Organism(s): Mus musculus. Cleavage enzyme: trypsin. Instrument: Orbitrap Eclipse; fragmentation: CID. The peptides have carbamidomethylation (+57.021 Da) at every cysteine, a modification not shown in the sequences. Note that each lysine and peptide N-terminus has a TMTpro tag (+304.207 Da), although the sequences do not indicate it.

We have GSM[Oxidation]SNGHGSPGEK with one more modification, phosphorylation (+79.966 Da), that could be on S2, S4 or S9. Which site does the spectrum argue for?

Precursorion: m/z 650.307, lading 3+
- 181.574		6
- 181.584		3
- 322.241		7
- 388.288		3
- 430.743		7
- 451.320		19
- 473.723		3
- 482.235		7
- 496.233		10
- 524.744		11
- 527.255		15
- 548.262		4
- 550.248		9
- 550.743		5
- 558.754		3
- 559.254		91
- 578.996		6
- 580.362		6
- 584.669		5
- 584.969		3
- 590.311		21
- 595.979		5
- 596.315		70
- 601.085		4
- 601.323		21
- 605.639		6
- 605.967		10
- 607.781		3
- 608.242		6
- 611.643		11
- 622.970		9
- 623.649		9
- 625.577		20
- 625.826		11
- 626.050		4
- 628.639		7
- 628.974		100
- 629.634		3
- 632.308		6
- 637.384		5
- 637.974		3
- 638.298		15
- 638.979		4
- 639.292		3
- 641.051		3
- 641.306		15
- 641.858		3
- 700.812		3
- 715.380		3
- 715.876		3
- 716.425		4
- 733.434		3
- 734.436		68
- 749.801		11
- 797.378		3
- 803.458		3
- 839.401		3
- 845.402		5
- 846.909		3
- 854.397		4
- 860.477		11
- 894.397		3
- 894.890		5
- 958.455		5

Take b7++ at 496.233, b8++ at 524.744 and y6 at 958.455: this evidence fits S9 and not S4. Fits S9, not S2: b7++ at 496.233, b8++ at 524.744 and y6 at 958.455. Answer: S9 (GSM[Oxidation]SNGHGS[Phospho]PGEK).

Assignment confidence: high, 99%
Labelled peaks:
430.743: y6-H3PO4++
451.320: y1
496.233: b7++
524.744: b8++
548.262: y7++
559.254: b9-H3PO4++
580.362: y2
607.781: b10-H3PO4++
608.242: b9++
628.974: precursor-CH4SO+++
637.384: y3
700.812: b12-H3PO4++
716.425: y4-H2O
734.436: y4
749.801: b12++
797.378: b5
803.458: y5-H3PO4
854.397: b6
860.477: y6-H3PO4
958.455: y6